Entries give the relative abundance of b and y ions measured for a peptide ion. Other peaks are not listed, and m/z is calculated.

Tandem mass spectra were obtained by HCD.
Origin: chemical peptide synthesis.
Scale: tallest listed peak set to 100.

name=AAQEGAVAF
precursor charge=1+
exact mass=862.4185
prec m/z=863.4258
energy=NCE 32
m/e	rel. int.	Ion
143.081	13	b2
166.086	3	y1
237.123	9	y2
271.140	38	b3
336.192	3	y3
400.183	41	b4
457.204	31	b5
528.241	100	b6
593.293	4	y6
627.310	40	b7
698.347	11	b8
END

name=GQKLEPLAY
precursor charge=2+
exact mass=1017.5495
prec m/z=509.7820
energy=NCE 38
m/e	rel. int.	Ion
182.081	100	y1
186.087	10	b2
253.118	29	y2
314.182	5	b3
327.184	9	b6^2
366.202	1	y3
427.266	15	b4
463.255	6	y4
556.309	26	b5
653.362	9	b6
766.446	9	b7
833.477	2	y7
837.483	3	b8
END

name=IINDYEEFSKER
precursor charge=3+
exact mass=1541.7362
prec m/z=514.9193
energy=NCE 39
m/e	rel. int.	Ion
175.119	72	y1
227.175	16	b2
304.162	25	y2
333.682	6	y5^2
341.218	1	b3
398.203	8	y6^2
432.257	22	y3
462.725	7	y7^2
519.289	63	y4
544.256	12	y8^2
601.770	7	y9^2
658.791	8	y10^2
666.357	90	y5
795.400	100	y6
924.442	97	y7
1087.505	49	y8
1202.532	22	y9
1316.575	9	y10
END

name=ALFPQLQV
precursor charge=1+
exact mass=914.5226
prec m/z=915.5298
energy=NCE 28
m/e	rel. int.	Ion
185.128	3	b2
246.145	2	y2
332.197	5	b3
359.229	11	y3
429.250	1	b4
487.287	2	y4
557.308	10	b5
584.340	100	y5
670.392	18	b6
731.409	20	y6
798.451	7	b7
END

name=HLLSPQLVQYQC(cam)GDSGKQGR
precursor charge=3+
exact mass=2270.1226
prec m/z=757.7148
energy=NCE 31
m/e	rel. int.	Ion
175.119	7	y1
232.140	13	y2
251.150	100	b2
316.677	12	y6^2
338.692	24	b6^2
360.199	16	y3
364.234	15	b3
395.235	34	b7^2
402.702	7	y8^2
444.769	21	b8^2
451.266	30	b4
482.717	15	y9^2
488.294	5	y4
508.798	2	b9^2
545.315	12	y5
546.746	8	y10^2
590.330	7	b10^2
628.278	20	y11^2
632.347	49	y6
676.378	72	b6
692.307	11	y12^2
734.374	2	b12^2
741.841	10	y13^2
747.374	11	y7
789.462	60	b7
798.383	11	y14^2
804.396	44	y8
862.413	2	y15^2
888.530	40	b8
910.939	71	y16^2
954.455	39	y17^2
956.473	14	b17^2
964.427	76	y9
1010.997	45	y18^2
1016.589	31	b9
1067.539	10	y19^2
1092.485	42	y10
1179.652	8	b10
1255.548	51	y11
1307.711	3	b11
1383.607	34	y12
1482.675	8	y13
END

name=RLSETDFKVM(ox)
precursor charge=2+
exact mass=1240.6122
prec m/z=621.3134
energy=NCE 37
m/e	rel. int.	Ion
166.053	26	y1
265.122	21	y2
270.192	2	b2
357.224	2	b3
393.217	4	y3
486.267	7	b4
489.256	1	b8^2
538.790	19	b9^2
540.285	3	y4
587.315	4	b5
702.342	100	b6
849.410	36	b7
977.505	23	b8
1076.573	1	b9
END

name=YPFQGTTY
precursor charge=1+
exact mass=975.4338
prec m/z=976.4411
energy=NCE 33
m/e	rel. int.	Ion
182.081	4	y1
261.123	100	b2
283.129	23	y2
408.192	63	b3
536.250	81	b4
569.257	29	y5
593.272	26	b5
694.320	16	b6
716.325	11	y6
795.367	27	b7
813.378	53	y7
END

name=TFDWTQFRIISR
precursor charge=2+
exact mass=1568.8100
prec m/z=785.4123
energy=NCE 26
m/e	rel. int.	Ion
175.119	7	y1
249.123	1	b2
364.150	3	b3
375.235	2	y3
488.319	1	y4
510.801	1	y8^2
603.841	100	y9^2
661.354	2	y10^2
1308.674	4	b10
1395.706	2	b11
END

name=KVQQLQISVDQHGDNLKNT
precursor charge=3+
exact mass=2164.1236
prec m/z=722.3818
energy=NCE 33
m/e	rel. int.	Ion
120.066	37	y1
228.171	37	b2
234.108	100	y2
299.190	11	b5^2
356.229	47	b3
362.203	58	y3
363.219	26	b6^2
449.723	21	y8^2
463.277	16	b8^2
475.287	11	y4
484.288	32	b4
513.752	5	y9^2
597.372	53	b5
664.315	11	y12^2
702.883	26	b12^2
704.357	11	y6
725.430	63	b6
731.394	11	b13^2
761.379	32	y7
788.908	32	b14^2
838.515	42	b7
841.429	5	y15^2
845.929	100	b15^2
898.438	26	y8
902.471	68	b16^2
925.547	21	b8
969.487	5	y17^2
1139.642	32	b10
1267.700	16	b11
1327.624	11	y12
END

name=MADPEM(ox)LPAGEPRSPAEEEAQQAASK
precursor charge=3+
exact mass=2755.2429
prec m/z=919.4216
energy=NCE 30
m/e	rel. int.	Ion
147.113	2	y1
203.085	4	b2
234.145	6	y2
305.182	6	y3
318.112	5	b3
376.219	6	y4
504.278	4	y5
544.207	2	b5
632.336	2	y6
691.243	6	b6
703.373	3	y7
799.892	20	y15^2
804.327	13	b7
864.413	2	y16^2
892.924	6	y17^2
928.443	5	y18^2
961.458	2	y9
976.969	100	y19^2
1033.511	16	y20^2
1090.501	1	y10
1107.029	5	y21^2
1171.550	2	y22^2
1220.076	7	y23^2
1258.591	2	y12
1277.590	2	y24^2
END

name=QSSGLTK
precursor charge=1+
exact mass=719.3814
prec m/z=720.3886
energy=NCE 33
m/e	rel. int.	Ion
147.113	24	y1
216.098	19	b2
248.160	100	y2
360.151	36	b4
361.245	23	y3
418.266	39	y4
473.235	23	b5
505.298	67	y5
574.283	24	b6
592.330	36	y6
END